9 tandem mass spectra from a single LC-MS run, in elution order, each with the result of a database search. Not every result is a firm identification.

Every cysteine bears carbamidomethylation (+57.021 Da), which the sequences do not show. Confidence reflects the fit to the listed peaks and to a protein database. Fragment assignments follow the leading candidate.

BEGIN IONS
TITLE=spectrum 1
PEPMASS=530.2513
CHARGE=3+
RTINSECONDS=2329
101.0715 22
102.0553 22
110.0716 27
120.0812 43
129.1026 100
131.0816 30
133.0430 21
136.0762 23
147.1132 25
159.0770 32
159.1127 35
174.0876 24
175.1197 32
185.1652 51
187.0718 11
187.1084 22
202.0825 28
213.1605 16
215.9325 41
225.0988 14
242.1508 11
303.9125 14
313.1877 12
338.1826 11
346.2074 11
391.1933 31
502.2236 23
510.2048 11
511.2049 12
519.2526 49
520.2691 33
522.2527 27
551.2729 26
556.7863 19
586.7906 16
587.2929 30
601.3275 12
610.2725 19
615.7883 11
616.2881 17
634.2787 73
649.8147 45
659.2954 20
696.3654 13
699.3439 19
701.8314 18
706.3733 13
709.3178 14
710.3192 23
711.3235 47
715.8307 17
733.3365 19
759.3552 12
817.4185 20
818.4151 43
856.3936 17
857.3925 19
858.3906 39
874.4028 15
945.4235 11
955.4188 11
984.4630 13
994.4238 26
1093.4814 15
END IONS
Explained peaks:
101.0715 → immonium Q
102.0553 → immonium E
110.0716 → immonium H
131.0816 → a2
133.0430 → immonium C(cam)
159.0770 → b2
175.1197 → y1
338.1826 → ISH internal
391.1933 → y3
502.2236 → y4-NH3
519.2526 → y4
615.7883 → y10++
616.2881 → y10++ isotope
634.2787 → y5
659.2954 → y11++
696.3654 → b7
715.8307 → y12++
733.3365 → y6
759.3552 → y13++
856.3936 → b8
994.4238 → y8
1093.4814 → y9
Proposed sequence: ASISHVTCVDQSER (very strong)

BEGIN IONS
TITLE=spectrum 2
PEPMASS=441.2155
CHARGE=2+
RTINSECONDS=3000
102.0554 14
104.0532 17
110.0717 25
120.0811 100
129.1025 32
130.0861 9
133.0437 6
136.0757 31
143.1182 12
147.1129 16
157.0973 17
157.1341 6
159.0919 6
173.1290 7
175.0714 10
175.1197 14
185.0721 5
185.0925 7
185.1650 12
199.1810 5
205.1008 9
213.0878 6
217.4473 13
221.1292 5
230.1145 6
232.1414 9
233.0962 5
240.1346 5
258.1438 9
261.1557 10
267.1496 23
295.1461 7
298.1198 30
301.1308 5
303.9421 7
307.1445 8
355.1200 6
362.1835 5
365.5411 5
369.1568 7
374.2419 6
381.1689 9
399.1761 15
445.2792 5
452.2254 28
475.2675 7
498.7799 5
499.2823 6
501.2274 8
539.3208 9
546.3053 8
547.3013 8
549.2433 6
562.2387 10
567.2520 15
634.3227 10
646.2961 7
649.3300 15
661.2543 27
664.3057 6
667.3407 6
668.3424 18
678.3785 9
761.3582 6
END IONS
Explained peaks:
102.0554 → immonium E
104.0532 → immonium M
175.1197 → y1
205.1008 → a2
233.0962 → b2
649.3300 → y5
Proposed sequence: TMLETMR (moderate)

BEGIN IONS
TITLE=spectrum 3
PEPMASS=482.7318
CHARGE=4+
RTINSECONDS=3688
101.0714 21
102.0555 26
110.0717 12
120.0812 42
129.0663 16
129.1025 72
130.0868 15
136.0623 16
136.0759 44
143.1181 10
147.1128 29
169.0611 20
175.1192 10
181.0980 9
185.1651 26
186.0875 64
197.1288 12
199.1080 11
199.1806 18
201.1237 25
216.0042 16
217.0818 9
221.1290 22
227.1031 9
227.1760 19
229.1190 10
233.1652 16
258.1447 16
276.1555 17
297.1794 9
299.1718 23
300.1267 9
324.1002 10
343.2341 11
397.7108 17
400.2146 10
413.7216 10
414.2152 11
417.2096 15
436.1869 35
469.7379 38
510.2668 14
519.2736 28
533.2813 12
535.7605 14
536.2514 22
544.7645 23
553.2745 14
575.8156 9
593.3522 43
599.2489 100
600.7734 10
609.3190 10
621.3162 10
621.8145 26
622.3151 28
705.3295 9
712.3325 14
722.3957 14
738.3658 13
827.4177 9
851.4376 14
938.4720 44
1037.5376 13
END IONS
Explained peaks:
101.0714 → a1
102.0555 → immonium E
110.0717 → immonium H
120.0812 → immonium F
129.1025 → y1-H2O
130.0868 → y1-NH3
136.0759 → immonium Y
147.1128 → y1
258.1447 → y2-H2O
276.1555 → y2
300.1267 → y4++
413.7216 → b7-H2O++
414.2152 → b7-NH3++
436.1869 → y3
535.7605 → b9-H2O++
536.2514 → b9-NH3++
544.7645 → b9++
599.2489 → y4
712.3325 → y5
827.4177 → b7-NH3
Proposed sequence: QKGHFFVEDQIYCEK (strong)
Probably co-isolated: GQLLVSEEPLHAR, 3+, precursor 483.60. Ions: y1 175.1192, b2 186.0875, b3 299.1718, y5 593.3522, y6 722.3957, y7 851.4376, y8 938.4720, y9 1037.5376

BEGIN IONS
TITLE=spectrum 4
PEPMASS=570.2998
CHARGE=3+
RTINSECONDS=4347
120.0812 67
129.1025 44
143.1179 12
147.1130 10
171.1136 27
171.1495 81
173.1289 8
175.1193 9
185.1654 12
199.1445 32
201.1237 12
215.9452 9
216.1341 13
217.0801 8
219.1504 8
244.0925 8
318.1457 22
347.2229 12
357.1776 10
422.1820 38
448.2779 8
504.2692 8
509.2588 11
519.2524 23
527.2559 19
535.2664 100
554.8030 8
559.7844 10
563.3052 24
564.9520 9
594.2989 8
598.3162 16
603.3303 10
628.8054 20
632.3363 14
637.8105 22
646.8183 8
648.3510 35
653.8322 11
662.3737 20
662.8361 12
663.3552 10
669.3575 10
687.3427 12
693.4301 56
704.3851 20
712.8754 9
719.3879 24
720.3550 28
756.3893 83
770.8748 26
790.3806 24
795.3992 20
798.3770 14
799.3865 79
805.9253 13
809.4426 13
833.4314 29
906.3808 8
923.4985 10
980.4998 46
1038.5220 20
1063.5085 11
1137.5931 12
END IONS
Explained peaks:
120.0812 → immonium F
175.1193 → y1
504.2692 → y9++
554.8030 → y10++
598.3162 → y11++
653.8322 → y12-H2O++
662.8361 → y12++
719.3879 → y13++
Proposed sequence: ALSLESTSFPMLAVSR (moderate)

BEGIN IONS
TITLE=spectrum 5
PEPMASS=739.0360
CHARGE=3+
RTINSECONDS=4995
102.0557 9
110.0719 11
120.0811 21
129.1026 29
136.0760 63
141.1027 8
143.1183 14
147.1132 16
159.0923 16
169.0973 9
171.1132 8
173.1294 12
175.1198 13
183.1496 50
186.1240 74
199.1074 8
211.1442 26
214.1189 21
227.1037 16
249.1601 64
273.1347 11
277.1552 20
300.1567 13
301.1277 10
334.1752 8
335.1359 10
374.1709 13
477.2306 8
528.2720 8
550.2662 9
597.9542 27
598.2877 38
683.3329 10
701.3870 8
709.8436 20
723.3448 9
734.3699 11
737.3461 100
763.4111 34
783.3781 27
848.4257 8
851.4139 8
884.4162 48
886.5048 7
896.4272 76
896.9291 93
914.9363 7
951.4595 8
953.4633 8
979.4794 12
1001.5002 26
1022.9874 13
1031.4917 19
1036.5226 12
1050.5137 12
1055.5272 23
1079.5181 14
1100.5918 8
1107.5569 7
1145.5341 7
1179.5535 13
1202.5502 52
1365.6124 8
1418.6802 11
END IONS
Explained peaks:
102.0557 → immonium E
110.0719 → immonium H
120.0811 → immonium F
175.1198 → y1
186.1240 → a2
214.1189 → b2
374.1709 → PEF internal
528.2720 → y8++
709.8436 → y11++
783.3781 → y12++
896.4272 → y14++
896.9291 → y14++ isotope
1001.5002 → y16++
1055.5272 → y8
1418.6802 → y11
Proposed sequence: NVPLPEFPEHPFQEEHLR (strong)

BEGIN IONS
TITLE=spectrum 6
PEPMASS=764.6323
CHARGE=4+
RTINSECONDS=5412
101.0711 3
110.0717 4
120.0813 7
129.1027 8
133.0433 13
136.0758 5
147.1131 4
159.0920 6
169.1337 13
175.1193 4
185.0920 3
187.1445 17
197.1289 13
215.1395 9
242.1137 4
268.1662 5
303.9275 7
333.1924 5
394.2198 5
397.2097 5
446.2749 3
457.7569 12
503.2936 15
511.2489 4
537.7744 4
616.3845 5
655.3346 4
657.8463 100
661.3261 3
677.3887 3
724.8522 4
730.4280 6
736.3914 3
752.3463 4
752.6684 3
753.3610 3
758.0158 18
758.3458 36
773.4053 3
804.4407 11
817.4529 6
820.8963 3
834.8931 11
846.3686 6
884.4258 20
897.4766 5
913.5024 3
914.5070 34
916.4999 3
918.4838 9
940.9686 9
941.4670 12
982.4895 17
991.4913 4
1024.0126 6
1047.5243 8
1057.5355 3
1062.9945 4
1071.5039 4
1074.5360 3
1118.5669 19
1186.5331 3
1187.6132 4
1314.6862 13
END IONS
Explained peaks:
110.0717 → immonium H
120.0813 → immonium F
133.0433 → immonium C(cam)
136.0758 → immonium Y
159.0920 → immonium W
175.1193 → y1
394.2198 → b4
446.2749 → y4
457.7569 → y9++
503.2936 → y5
537.7744 → y10++
616.3845 → y6
661.3261 → b17+++
724.8522 → b12++
730.4280 → y7
753.3610 → b13++
817.4529 → y8
834.8931 → b14++
884.4258 → b15++
897.4766 → y9-NH3
914.5070 → y9
940.9686 → b16++
941.4670 → b16++ isotope
982.4895 → b17-H2O++
991.4913 → b17++
1062.9945 → b18-NH3++
1071.5039 → b18++
1074.5360 → y10
Proposed sequence: KAGHPFMWNEHLGYVLTCPSNLGTGLR (very strong)
Probably co-isolated: TIPVAENPNFIWK, 2+, precursor 764.92. Ions: y1 147.1131, b2 215.1395, y2 333.1924, y6 804.4407, y7 918.4838, y8 1047.5243, y9 1118.5669, y11 1314.6862

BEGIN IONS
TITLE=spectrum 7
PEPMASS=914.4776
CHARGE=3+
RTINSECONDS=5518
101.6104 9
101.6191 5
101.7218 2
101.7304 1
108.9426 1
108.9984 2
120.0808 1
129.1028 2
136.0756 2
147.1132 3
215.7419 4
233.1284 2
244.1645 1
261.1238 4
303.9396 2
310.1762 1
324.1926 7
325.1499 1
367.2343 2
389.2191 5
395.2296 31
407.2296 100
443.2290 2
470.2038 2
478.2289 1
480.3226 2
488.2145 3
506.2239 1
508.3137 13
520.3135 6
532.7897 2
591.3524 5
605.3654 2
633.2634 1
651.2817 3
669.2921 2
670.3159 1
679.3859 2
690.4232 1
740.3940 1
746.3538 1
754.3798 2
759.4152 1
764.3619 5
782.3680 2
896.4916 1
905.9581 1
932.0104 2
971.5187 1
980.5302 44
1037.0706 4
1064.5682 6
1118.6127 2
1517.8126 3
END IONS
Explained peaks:
120.0808 → immonium F
136.0756 → immonium Y
325.1499 → b4-H2O
443.2290 → PPTF internal
478.2289 → a5
488.2145 → b5-H2O
506.2239 → b5
532.7897 → y10++
651.2817 → b6-H2O
669.2921 → b6
679.3859 → y7
754.3798 → a7
759.4152 → y15++
764.3619 → b7-H2O
782.3680 → b7
932.0104 → y18++
971.5187 → y19-H2O++
980.5302 → y19++
1037.0706 → y20++
1064.5682 → y10
1118.6127 → y21++
1517.8126 → y15
Proposed sequence: TGPSYYLPPTFPVASVPCKPGGPVPR (strong)

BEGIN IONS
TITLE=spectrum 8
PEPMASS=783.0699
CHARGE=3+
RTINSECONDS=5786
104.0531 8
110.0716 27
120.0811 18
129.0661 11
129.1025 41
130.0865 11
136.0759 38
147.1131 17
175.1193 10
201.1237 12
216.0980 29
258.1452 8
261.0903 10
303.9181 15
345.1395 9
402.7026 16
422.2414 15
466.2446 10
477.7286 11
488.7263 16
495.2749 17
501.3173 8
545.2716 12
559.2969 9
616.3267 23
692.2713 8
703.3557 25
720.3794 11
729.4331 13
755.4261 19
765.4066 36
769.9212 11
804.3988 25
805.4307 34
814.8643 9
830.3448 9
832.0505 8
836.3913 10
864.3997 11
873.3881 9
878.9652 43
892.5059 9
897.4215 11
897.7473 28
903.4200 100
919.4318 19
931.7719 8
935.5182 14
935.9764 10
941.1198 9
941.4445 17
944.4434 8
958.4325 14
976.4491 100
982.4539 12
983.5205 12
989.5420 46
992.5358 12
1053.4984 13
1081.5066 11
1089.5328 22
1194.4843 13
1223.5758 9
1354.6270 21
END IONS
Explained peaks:
110.0716 → immonium H
120.0811 → immonium F
136.0759 → immonium Y
175.1193 → y1
720.3794 → y12++
769.9212 → y13++
805.4307 → y14++
878.9652 → y15++
935.5182 → y16++
983.5205 → y17-H2O++
992.5358 → y17++
Proposed sequence: EAYNLFAVNGILFNHESPRR (strong)

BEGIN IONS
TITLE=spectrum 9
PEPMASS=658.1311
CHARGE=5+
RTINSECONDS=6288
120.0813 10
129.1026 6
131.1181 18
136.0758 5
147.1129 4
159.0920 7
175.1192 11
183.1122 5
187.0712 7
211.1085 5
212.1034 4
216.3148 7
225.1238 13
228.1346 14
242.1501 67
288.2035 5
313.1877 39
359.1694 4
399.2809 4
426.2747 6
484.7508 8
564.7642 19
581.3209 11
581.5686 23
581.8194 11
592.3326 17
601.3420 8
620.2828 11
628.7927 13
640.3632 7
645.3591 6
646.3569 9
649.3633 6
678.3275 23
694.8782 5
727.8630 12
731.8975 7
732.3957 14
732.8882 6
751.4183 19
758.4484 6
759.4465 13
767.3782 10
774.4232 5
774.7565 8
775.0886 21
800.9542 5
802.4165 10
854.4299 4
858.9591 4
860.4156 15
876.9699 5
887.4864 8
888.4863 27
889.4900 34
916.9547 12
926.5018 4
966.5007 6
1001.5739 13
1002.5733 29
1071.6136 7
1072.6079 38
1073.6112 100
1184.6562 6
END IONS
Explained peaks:
136.0758 → immonium Y
159.0920 → immonium W
175.1192 → y1
484.7508 → y9++
564.7642 → y10++
620.2828 → y11-NH3++
628.7927 → y11++
678.3275 → y12++
727.8630 → y13++
767.3782 → b12++
860.4156 → b13++
916.9547 → b14++
966.5007 → b15++
Proposed sequence: KYDEELEERLVEWIVVQCGPDVGRPDR (strong)
Probably co-isolated: IQAIELEDLLR, 2+, precursor 656.88. Ions: b2 242.1501, y2 288.2035, b3 313.1877, b4 426.2747, y5 645.3591, y7 887.4864

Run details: Organism of origin: Mus musculus. Conditions of this sample: genotype: wild type; health: healthy. The protease here was trypsin. Tandem mass spectra were obtained on Q Exactive HF-X by means of HCD fragmentation.